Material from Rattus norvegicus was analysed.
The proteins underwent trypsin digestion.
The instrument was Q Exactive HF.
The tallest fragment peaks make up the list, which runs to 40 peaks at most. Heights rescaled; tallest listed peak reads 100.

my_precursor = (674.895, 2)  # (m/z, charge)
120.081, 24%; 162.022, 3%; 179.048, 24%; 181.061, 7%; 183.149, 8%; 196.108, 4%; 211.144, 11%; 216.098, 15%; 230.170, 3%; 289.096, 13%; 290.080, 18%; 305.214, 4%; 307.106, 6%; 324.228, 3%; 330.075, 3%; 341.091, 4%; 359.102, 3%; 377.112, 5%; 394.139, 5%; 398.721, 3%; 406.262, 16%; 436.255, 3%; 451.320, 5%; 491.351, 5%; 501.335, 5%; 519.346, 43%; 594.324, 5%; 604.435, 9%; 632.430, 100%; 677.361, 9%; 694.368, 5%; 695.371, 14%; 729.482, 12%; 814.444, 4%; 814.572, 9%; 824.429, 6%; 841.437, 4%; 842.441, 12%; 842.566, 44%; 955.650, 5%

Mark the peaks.
179.048 = y1 +C(cam); 307.106 = y2 +Q; 394.139 = y3 +S; 406.262 = b1 +(tmtpro)-T; 519.346 = b2 +I; 632.430 = b3 +I; 729.482 = b4 +P; 842.566 = b5 +L; 955.650 = b6 +I; 289.096 = y2-H2O; 290.080 = y2-NH3; 377.112 = y3-NH3; 501.335 = b2-H2O; 491.351 = a2; 604.435 = a3; 814.572 = a5; 183.149 = IP-CO internal; 211.144 = IP internal; 216.098 = SQ internal; 324.228 = IIP internal; 305.214 = intact tag

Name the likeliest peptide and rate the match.
(tmtpro)-TIIPLISQC(cam)
Match probability: 99%

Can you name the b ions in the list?
b1, b2, b3, b4, b5 and b6.

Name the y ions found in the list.
y1, y2 and y3.